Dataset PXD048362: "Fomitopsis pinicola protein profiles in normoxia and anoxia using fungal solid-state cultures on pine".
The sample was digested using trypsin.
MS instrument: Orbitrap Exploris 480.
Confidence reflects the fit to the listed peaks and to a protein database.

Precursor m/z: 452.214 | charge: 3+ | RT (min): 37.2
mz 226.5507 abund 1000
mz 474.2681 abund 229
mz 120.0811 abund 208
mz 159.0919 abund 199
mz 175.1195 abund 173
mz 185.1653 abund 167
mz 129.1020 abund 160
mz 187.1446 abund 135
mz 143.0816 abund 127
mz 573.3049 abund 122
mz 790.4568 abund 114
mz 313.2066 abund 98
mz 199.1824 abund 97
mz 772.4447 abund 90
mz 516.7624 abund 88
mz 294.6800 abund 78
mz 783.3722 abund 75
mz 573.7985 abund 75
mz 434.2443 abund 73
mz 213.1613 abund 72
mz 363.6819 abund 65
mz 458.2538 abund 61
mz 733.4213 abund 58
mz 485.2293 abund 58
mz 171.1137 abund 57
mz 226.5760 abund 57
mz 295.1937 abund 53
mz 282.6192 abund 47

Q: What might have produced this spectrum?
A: AAGWWGHDPTTR
ID confidence: almost certain

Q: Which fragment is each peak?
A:
- y4, 474.2681
- Imm-W, 159.0919
- y1, 175.1195
- b2, 143.0816
- y7, 783.3722
- y6²⁺, 363.6819
- y8²⁺, 485.2293